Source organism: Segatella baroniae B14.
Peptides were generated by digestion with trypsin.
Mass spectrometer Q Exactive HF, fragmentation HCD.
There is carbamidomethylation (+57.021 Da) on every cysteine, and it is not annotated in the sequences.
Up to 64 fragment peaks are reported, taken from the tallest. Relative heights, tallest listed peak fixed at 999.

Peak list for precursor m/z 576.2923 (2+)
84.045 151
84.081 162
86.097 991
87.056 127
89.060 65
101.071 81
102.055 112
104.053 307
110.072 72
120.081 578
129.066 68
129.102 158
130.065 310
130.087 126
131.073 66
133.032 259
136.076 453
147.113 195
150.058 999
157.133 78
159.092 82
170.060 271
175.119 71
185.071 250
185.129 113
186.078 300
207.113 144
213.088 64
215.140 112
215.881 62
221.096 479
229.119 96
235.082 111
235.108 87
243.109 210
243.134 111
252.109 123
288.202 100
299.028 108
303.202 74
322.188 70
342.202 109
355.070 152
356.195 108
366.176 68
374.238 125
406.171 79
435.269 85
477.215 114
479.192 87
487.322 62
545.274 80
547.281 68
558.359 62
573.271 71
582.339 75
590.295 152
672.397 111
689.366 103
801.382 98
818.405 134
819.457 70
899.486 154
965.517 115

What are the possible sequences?
1. AYNQLVELAM 99%

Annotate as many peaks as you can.
ion	m/z
y1	150.058
imm. L/I	86.097
y2	221.096
imm. Y	136.076
imm. M	104.053
b5	590.295
imm. E-H2O	84.045
a2	207.113
b7	818.405
imm. N	87.056
b4	477.215
imm. E	102.055
internal LVE	342.202
internal NQL	356.195
b6	689.366
b7-NH3	801.382
b2	235.108
imm. Q	101.071
internal YNQ	406.171
b5-NH3	573.271